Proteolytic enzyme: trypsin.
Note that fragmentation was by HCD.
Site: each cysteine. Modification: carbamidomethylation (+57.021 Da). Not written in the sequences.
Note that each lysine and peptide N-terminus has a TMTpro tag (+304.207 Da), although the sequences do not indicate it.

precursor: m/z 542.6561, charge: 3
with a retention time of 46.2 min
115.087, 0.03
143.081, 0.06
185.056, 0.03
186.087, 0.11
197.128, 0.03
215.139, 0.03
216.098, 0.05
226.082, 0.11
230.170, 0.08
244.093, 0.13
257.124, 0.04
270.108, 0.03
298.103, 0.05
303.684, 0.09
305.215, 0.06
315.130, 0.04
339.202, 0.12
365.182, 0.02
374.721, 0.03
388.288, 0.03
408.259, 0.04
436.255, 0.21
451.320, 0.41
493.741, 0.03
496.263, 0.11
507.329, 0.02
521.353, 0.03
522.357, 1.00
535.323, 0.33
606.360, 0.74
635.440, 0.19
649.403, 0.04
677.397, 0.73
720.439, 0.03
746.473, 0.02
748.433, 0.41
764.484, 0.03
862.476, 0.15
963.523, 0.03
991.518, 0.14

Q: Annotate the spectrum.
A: 451.320 -> y(1) +K, 522.357 -> y(2) +A, 635.440 -> y(3) +I, 764.484 -> y(4) +E, 436.255 -> b(1) +M, 535.323 -> b(2) +V, 606.360 -> b(3) +A, 677.397 -> b(4) +A, 748.433 -> b(5) +A, 862.476 -> b(6) +N, 991.518 -> b(7) +E, 746.473 -> y(4)-H2O, 408.259 -> a(1), 507.329 -> a(2), 649.403 -> a(4), 720.439 -> a(5), 963.523 -> a(7), 115.087 -> int. AA-CO, 143.081 -> int. AA, 186.087 -> int. AN, 216.098 -> int. NE-CO, 226.082 -> int. NE-H2O, 244.093 -> int. NE, 257.124 -> int. AAN, 315.130 -> int. ANE, 305.215 -> tag ion

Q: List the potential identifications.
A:
  MVAAANEIAK | confident

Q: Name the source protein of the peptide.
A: MAP7 domain-containing protein 3 (MAP7D3, Q8IWC1), residues 23 to 32.